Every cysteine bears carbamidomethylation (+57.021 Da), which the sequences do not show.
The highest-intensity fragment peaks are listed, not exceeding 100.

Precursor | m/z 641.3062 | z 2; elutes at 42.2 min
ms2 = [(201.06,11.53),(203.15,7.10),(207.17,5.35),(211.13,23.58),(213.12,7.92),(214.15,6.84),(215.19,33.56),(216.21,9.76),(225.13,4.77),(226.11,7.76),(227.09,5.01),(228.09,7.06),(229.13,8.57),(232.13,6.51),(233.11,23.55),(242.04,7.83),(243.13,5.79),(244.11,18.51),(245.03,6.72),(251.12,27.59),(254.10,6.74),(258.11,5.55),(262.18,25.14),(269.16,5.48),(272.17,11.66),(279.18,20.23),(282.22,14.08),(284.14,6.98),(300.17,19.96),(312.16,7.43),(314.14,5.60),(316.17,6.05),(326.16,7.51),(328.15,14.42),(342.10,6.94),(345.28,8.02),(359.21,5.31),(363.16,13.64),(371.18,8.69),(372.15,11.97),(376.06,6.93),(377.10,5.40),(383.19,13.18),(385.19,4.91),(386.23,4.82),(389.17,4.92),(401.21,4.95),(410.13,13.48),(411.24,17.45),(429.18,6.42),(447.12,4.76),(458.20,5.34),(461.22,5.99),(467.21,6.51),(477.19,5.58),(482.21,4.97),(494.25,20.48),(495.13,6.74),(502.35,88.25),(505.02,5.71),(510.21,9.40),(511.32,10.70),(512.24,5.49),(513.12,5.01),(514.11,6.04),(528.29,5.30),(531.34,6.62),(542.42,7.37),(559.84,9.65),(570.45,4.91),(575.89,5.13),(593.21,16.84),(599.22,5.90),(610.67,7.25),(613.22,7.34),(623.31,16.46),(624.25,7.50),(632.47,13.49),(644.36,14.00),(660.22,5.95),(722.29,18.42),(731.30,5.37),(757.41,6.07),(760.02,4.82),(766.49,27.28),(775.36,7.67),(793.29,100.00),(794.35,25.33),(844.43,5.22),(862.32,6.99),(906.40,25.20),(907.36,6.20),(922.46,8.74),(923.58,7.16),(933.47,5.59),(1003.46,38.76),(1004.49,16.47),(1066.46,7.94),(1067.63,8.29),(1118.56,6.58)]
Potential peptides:
1) YDPIAEVMTDK (prob. 99%)
Chemical formula: C56H88N12O20S
Share of listed intensity explained: 44%
Cleavages seen: 9 of 10
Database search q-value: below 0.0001
Source protein: Lipoamide acyltransferase component of branched-chain alpha-keto acid dehydrogenase complex (bfmBB, P37942)
Residues: 34-44
Species: Bacillus subtilis
Neutral mass: 1280.598 Da
Order not shown by the fragments: D10-K11
Fragment annotation:
244.11: y2-H2O
251.12: a2
262.18: y2
279.18: b2
363.16: y3
376.06: b3
461.22: a4
477.19: y4-NH3
494.25: y4
495.13: y4 iso1
502.35: y9++
559.84: y10++
593.21: y5
632.47: parent-H2O++
722.29: y6
775.36: y7-H2O
793.29: y7
794.35: y7 iso1
906.40: y8
907.36: y8 iso1
1003.46: y9
1004.49: y9 iso1
1118.56: y10

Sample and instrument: Species sampled: Bacillus subtilis subsp. subtilis NCIB 3610 = ATCC 6051 = DSM 10. The sample: strain: NCIB 3610; material: pellicle biofilm cells; time: 28 h. Digested with trypsin. MS2 fragmentation method: HCD. Fragment tolerance: 0.5 m/z.